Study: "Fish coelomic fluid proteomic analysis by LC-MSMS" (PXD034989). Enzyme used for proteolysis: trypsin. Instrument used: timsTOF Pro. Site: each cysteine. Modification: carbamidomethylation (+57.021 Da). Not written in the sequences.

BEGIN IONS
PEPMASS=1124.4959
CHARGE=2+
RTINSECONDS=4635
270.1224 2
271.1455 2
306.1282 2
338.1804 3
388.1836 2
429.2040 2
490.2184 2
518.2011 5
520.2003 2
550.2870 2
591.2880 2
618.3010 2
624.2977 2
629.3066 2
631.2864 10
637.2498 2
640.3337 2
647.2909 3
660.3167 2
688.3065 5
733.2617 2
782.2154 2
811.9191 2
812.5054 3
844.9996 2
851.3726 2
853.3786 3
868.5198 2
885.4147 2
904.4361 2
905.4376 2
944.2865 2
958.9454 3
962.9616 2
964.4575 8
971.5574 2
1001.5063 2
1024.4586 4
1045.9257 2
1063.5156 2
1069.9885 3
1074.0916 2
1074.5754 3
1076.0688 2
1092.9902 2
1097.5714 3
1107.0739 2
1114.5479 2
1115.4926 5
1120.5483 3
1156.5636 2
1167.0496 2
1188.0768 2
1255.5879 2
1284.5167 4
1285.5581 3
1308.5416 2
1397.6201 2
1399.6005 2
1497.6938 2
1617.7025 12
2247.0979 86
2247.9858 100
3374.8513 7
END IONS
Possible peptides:
* AMEWLGYLCSDGGTGTTDSVK (fairly confident)
Formula: C95H146N24O35S2 | Theoretical neutral mass: 2246.9824 Da | Explained intensity: 46% | Backbone bonds with an ion: 6 of 20 | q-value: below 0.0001 | Protein match: Ig-like domain-containing protein (A0A8C2JRF9) | Neutral mass: 2246.977 Da | Order not fixed by the main ion series: A1-E3, C9-K21
Fragment matches:
* 518.2011 = b4
* 631.2864 = b5
* 660.3167 = a6
* 688.3065 = b6
* 851.3726 = b7
* 904.4361 = y10-H2O
* 905.4376 = y10-H2O 13C
* 958.9454 = y18++
* 964.4575 = b8
* 1115.4926 = prec-H2O++
* 1284.5167 = y13
* 1308.5416 = b11-H2O
* 1397.6201 = y14
* 1617.7025 = y16
* 2247.9858 = prec